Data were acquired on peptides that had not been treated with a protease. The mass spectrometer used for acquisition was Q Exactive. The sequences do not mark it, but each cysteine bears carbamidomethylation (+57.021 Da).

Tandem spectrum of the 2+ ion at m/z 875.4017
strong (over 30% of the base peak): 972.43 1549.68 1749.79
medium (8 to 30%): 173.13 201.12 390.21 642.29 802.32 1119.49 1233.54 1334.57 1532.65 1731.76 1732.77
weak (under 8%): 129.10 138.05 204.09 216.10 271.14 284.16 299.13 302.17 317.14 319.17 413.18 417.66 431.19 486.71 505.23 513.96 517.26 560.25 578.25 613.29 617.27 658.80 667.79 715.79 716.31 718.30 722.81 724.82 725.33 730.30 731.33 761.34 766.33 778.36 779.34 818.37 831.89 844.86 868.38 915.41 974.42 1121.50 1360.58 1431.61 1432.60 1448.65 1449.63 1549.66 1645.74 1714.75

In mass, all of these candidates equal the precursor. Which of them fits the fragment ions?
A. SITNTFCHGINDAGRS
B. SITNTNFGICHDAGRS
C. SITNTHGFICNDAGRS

B fits best. Count the b and y ions that match: 17 for A, 25 for B and 17 for C.

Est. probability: 0.99
Marked peaks: 1749.79 = precursor | 1549.68 = y14 | 972.43 = y9 | 802.32 = y7 | 1233.54 = y11 | 173.13 = a2 | 390.21 = y4 | 1119.49 = y10 | 642.29 = y6 | 1334.57 = y12 | 1532.65 = y14-NH3 | 201.12 = b2 | 1448.65 = y13 | 216.10 = TN internal | 1645.74 = y15-NH3 | 505.23 = y5 | 915.41 = y8 | 319.17 = y3 | 667.79 = y12^2+ | 302.17 = b3 | 317.14 = TNT internal | 560.25 = y10^2+ | 284.16 = b3-H2O | 1360.58 = b12 | 716.31 = b13^2+ | 1431.61 = b13 | 818.37 = b8-NH3 | 517.26 = b5 | 299.13 = TNT-H2O internal | 724.82 = y13^2+ | 486.71 = y9^2+ | 778.36 = b7 | 617.27 = y11^2+ | 831.89 = y15^2+ | 761.34 = b7-NH3 | 766.33 = y14-H2O^2+ | 431.19 = TNTN internal | 658.80 = y12-H2O^2+ | 613.29 = b6-H2O